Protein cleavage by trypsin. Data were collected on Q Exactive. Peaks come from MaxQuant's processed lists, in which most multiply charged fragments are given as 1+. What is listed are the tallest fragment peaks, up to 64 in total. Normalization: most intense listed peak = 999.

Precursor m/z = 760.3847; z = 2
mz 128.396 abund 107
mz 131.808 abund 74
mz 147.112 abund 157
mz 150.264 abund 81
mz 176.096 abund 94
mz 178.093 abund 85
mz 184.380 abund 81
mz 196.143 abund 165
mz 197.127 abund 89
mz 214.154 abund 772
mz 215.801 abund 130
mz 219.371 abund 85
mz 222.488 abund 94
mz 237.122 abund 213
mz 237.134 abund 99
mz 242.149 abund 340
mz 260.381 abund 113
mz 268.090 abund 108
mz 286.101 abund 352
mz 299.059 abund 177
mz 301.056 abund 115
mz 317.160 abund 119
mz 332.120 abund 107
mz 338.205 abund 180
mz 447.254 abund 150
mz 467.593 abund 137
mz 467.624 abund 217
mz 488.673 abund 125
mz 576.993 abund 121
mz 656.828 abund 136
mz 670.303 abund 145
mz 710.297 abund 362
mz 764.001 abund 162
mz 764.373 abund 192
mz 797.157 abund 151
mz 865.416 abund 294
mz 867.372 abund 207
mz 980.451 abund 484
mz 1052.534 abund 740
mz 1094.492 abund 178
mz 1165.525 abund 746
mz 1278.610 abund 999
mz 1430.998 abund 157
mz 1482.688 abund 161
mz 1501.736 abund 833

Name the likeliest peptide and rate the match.
QILANDTTSESGGVK
Match confidence: 99%

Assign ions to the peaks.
[(147.112, "y1"), (214.154, "a2"), (242.149, "b2"), (338.205, "b3-NH3"), (447.254, "y5"), (764.373, "y8"), (865.416, "y9"), (980.451, "y10"), (1094.492, "y11"), (1165.525, "y12"), (1278.610, "y13")]

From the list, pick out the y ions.
y1, y5, y8, y9, y10, y11, y12 and y13.